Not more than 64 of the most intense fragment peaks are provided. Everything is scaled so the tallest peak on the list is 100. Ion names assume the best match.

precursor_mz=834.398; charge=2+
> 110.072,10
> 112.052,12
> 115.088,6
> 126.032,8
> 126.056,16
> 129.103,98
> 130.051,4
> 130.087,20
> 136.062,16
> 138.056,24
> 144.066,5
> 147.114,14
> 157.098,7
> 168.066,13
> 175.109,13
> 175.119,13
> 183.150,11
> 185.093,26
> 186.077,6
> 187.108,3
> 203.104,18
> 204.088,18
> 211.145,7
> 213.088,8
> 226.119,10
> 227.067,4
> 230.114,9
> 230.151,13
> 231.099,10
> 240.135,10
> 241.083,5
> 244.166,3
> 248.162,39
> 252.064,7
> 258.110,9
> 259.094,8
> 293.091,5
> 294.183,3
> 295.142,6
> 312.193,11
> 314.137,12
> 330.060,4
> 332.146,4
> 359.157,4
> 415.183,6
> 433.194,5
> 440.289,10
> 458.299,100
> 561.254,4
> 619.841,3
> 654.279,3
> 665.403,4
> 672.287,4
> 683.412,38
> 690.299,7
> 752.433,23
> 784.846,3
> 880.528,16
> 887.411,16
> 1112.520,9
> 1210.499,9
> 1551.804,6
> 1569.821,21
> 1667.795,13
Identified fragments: y1-H2O 129.103, y1-NH3 130.087, y1 147.114, a2 175.109, int. PL-CO 183.150, b2-H2O 185.093, b2 203.104, int. PL 211.145, int. TE-H2O 213.088, int. PQ 226.119, int. TQ 230.114, y2-H2O 230.151, int. TE 231.099, y2 248.162, int. QE 258.110, int. PLT-H2O 294.183, int. PLT 312.193, b3-H2O 314.137, b3 332.146, int. ETQ 359.157, b4-H2O 415.183, b4 433.194, y4-H2O 440.289, y4 458.299, b5 561.254, y11-H3PO4(2+) 619.841, b11(2+) 654.279, y6-H2O 665.403, b6-H2O 672.287, y6 683.412, b6 690.299, y7-H3PO4 752.433, y8-H3PO4 880.528, b8-H3PO4 887.411, b10-H3PO4 1112.520, b10 1210.499, precursor 1667.795
Putative peptide: TTETQEKS(ph)PQPLTK
Confidence: 99%
Runners-up: n/a
Modifications: phosphorylation on S8
Chemical formula: C67H115N18O29P
Theoretical neutral mass: 1666.7815 Da
Explained intensity: 71%
Backbone bonds with an ion: 10 of 13
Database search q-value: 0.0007
Protein: Fragile site-associated protein C-terminal domain-containing protein (A0A913YQH6)
Stretches of unproven order: K7-S8, P9-Q10

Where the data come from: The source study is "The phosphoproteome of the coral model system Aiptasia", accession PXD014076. The sample was obtained from Exaiptasia diaphana. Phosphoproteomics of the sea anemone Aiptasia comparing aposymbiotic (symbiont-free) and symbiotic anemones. Recorded for this sample: material: whole anemones; extract: TiO2 phosphopeptide enrichment after high pH fractionation. Enzyme: trypsin. Processing: isotope clusters collapsed and converted to charge 1; other peaks left as measured.